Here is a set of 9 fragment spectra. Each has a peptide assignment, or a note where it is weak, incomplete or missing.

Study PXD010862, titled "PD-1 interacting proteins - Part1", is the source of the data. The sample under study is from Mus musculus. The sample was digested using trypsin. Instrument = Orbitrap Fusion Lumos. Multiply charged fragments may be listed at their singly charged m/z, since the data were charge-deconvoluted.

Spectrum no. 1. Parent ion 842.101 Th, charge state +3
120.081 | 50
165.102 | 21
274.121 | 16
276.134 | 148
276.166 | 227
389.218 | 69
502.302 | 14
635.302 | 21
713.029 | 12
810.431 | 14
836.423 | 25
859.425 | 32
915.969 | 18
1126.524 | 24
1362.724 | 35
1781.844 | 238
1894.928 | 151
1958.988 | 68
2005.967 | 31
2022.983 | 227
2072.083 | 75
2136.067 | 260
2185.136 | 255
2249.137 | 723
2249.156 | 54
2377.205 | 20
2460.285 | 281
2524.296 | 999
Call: FQIIQLPNRHDFHM[Oxidation]NILDTR, probability 0.90
PTMs: oxidation on M14 | Bond coverage: 8 of 19 | Taxon: Mus musculus | Order not fixed by the main ion series: P7-D11, F12-D18, T19-R20
Explained peaks: 276.166 is y2+ +TR, 1781.844 is y14+, 1894.928 is y15+ +L, 2022.983 is y16+ +Q, 2136.067 is y17+ +I, 2249.156 is y18+ +I, 2377.205 is y19+ +Q, 276.134 is b2+ +FQ, 389.218 is b3+ +I, 502.302 is b4+ +I, 1362.724 is b11+, 2249.137 is b18+, 1958.988 is y16-CH4SO+, 2005.967 is y16-NH3+, 2072.083 is y17-CH4SO+, 2185.136 is b18-CH4SO+, 836.423 is parent-NH3+++, 2524.296 is parent+, 120.081 is immonium F

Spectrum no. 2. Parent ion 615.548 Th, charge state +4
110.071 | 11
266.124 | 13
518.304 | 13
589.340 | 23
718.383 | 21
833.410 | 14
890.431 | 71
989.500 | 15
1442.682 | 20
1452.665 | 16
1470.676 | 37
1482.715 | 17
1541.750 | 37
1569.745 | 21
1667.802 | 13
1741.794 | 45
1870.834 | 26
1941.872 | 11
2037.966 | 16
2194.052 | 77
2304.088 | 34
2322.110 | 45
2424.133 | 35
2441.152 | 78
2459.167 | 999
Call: LKEEFQHAM[Oxidation]GGVPDWAEAGSKR, probability 0.55
Explained peaks: 518.304 is y5+, 718.383 is y7+ +AE, 1741.794 is b15+, 1941.872 is b17+ +AE, 2459.167 is parent+, 110.071 is immonium H

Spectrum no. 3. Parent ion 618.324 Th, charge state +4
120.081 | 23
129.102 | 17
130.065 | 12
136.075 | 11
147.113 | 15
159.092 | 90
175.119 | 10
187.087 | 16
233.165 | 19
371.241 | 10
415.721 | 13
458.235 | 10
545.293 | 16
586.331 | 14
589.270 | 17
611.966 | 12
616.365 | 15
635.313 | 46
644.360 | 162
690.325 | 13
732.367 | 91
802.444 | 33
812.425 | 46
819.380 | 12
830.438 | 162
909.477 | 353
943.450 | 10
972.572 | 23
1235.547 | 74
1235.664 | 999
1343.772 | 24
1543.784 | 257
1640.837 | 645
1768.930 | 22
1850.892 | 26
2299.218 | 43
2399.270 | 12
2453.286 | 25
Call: KISSEVWPPAESHLPPESQPVR, probability 0.90
PTMs: none | Bond coverage: 9 of 21 | Taxon: Mus musculus | Order not fixed by the main ion series: K1-E5, P9-L14, P16-E17, S18-Q19, P20-V21
Explained peaks: 175.119 is y1+ +R, 371.241 is y3+ +PV, 586.331 is y5+ +SQ, 812.425 is y7+ +PE, 909.477 is y8+ +P, 1543.784 is y14+, 1640.837 is y15+ +P, 545.293 is b5+, 644.360 is b6+ +V, 830.438 is b7+ +W, 415.721 is b7++, 616.365 is a6+, 802.444 is a7+, 635.313 is int(PAESHL), 159.092 is immonium W

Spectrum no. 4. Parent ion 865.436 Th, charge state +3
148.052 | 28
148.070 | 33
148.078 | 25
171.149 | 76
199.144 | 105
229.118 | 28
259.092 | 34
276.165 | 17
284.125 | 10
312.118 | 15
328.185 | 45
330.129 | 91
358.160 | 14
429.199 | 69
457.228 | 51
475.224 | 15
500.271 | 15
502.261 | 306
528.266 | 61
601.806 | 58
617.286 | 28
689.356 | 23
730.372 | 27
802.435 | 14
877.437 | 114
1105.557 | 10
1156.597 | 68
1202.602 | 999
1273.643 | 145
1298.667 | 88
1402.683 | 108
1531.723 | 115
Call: no peptide assigned

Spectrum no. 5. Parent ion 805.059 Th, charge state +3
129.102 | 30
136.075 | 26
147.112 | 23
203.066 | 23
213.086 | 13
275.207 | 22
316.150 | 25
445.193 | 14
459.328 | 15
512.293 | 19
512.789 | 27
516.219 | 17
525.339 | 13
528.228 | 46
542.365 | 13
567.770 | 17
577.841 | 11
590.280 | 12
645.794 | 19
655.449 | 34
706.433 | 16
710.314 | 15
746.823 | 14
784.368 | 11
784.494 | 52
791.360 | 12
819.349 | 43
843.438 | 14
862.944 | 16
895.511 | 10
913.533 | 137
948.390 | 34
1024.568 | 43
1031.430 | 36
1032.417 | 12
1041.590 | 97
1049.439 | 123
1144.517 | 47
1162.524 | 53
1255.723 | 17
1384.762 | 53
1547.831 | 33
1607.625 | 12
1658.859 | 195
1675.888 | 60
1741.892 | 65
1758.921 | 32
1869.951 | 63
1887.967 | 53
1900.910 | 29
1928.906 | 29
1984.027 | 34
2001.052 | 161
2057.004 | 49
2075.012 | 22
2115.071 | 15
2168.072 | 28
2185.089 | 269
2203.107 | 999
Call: unknown

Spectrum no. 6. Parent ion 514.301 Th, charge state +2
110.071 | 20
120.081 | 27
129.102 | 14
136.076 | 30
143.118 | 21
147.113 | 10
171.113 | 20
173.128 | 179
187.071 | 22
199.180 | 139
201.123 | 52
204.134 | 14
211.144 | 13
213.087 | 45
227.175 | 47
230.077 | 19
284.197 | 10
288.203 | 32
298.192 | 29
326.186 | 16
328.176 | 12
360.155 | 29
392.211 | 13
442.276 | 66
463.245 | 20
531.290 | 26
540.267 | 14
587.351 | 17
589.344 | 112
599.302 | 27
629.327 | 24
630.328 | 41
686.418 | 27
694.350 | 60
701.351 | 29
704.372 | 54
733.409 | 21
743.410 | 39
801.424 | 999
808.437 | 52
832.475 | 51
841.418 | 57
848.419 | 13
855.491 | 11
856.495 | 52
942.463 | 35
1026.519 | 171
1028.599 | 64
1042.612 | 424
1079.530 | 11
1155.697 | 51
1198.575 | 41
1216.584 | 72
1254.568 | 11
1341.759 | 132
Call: LIPDFPVAR, probability 0.70
Explained peaks: 442.276 is y4+, 589.344 is y5+ +F, 704.372 is y6+ +D, 801.424 is y7+ +P, 227.175 is b2+ +LI, 392.211 is y7-H2O++, 199.180 is a2+, 143.118 is int(VA-CO), 171.113 is int(VA), 211.144 is int(IP), 213.087 is int(PD), 360.155 is int(PDF), 120.081 is immonium F

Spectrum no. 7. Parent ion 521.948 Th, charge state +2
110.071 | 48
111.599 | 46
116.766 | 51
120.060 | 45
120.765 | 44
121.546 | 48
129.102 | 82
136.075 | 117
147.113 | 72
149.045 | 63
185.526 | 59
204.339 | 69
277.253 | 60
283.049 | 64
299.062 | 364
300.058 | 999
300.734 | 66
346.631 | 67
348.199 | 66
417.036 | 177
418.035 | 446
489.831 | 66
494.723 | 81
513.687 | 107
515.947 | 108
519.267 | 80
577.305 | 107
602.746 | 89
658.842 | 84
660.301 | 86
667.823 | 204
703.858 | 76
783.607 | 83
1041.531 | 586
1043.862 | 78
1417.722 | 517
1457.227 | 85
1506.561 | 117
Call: unknown

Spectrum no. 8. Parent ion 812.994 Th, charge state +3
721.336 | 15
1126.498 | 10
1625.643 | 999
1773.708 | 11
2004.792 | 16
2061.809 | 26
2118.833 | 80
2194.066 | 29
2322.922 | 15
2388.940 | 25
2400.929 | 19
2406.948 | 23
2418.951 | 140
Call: C[Carbamidomethyl]MELQEM[Oxidation]MEEQGYSEEEIR, probability 0.20 / C[Carbamidomethyl]MELQEMM[Oxidation]EEQGYSEEEIR, probability 0.20 / C[Carbamidomethyl]M[Oxidation]ELQEMMEEQGYSEEEIR, probability 0.20
Explained peaks for the leading candidate: -

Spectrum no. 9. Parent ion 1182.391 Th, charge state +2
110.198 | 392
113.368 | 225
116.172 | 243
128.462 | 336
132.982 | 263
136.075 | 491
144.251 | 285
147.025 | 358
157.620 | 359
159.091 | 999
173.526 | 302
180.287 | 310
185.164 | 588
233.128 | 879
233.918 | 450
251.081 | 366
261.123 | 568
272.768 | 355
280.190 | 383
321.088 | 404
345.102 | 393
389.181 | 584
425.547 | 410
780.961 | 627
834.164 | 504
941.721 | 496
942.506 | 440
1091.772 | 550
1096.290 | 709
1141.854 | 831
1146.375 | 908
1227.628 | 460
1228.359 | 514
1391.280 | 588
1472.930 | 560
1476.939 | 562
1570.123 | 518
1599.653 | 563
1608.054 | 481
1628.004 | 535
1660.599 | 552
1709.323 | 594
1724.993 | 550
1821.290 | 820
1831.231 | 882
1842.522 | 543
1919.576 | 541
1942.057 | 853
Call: not identified